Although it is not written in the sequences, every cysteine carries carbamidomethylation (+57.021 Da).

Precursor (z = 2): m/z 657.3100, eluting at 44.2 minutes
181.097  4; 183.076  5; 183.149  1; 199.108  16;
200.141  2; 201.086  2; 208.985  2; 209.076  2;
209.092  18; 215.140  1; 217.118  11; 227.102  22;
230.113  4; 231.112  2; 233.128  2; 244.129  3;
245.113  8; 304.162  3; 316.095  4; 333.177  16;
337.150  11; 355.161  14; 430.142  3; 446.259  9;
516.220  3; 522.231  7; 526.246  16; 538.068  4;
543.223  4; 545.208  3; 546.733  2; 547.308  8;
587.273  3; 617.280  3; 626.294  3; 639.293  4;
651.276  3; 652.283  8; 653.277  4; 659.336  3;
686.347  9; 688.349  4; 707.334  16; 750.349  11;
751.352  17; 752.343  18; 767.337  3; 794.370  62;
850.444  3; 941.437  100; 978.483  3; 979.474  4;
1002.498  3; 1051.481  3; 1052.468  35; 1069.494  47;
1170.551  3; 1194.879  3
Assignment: [Acetyl]-TTQFSCTLGEK [high, 99%]
Modifications: acetylation on the N-terminus | Calculated mass: 1312.5969 Da | Explained intensity: 64% | Protein: Fatty acid-binding protein 5 (FABP5, Q01469) | Measured neutral mass: 1312.605 Da
Fragment annotation: {"941.437": "y_8", "794.370": "y_7", "1069.494": "y_9", "1052.468": "y_9-NH3", "227.102": "b_2-H2O", "333.177": "y_3", "707.334": "y_6", "526.246": "y_9-H2O^2+", "355.161": "b_3-H2O", "217.118": "a_2", "446.259": "y_4", "245.113": "b_2", "547.308": "y_5", "230.113": "internal-TQ", "1170.551": "y_10", "1051.481": "y_9-H2O", "215.140": "internal-TL"}

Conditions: This sample is of Homo sapiens origin. The study asks which proteins released by acute myeloid leukemia blasts, as soluble secretome or in extracellular vesicles such as exosomes, might mediate apoptosis resistance in the bone marrow microenvironment. This part holds Q Exactive runs of AML exosome preparations. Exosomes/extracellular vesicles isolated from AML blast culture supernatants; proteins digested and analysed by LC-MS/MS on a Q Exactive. Sample details: material: exosomes (extracellular vesicles) from AML blasts; clinical group: acute myeloid leukemia; method: LC-MS/MS, Q Exactive. Peptides were produced with trypsin as the protease. These are HCD spectra.